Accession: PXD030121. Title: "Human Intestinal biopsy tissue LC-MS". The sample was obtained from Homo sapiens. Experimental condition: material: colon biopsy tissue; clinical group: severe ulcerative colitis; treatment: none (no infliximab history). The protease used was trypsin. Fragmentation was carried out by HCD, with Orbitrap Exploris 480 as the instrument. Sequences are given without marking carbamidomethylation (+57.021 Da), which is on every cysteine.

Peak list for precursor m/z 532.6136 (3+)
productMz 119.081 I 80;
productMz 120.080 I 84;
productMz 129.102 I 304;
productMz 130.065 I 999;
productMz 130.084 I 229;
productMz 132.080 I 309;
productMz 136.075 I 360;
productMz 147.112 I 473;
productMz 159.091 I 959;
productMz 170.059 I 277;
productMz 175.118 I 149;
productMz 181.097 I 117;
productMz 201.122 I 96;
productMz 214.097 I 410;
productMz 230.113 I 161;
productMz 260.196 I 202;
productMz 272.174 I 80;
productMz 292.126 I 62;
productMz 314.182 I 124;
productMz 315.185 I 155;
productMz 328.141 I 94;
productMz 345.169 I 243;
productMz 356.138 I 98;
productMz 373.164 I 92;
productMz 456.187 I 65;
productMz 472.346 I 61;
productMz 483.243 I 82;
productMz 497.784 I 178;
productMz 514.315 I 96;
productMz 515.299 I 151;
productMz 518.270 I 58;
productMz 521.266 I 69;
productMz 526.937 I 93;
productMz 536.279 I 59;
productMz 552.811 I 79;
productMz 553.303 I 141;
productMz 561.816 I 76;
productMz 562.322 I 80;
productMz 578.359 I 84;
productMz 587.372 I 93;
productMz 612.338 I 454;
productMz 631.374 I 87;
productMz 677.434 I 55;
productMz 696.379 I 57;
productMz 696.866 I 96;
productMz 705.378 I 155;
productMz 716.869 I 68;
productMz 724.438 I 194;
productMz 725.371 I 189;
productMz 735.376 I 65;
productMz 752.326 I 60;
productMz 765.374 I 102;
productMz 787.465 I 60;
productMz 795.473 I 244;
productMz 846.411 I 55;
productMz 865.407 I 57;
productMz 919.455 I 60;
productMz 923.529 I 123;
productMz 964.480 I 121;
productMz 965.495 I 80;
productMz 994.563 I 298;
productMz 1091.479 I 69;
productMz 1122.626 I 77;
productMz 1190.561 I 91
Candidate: WWTQAQAHDLVIK (very high)
Modifications: none; Theoretical neutral mass: 1594.8256 Da; Mass error: -4.2 ppm; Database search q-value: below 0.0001; Source protein: Apolipoprotein L1 (APOL1, O14791); Residues: 234-246; Taxon: Homo sapiens; Residues the ladder does not order: L10-V11
Assignments: y1-H2O = 129.102, y1-NH3 = 130.084, y1 = 147.112, imm W = 159.091, internal TQ = 230.113, y2 = 260.196, a2 = 345.169, b2 = 373.164, y4 = 472.346, y9 2+ = 497.784, precursor-NH3 3+ = 526.937, y10-H2O 2+ = 552.811, y10-NH3 2+ = 553.303, y10 2+ = 561.816, y10 2+ iso1 = 562.322, y5 = 587.372, y11 2+ = 612.338, y12-H2O 2+ = 696.379, y12-NH3 2+ = 696.866, y12 2+ = 705.378, y6 = 724.438, b12 2+ = 725.371, y7 = 795.473, y8 = 923.529, y9 = 994.563, y10 = 1122.626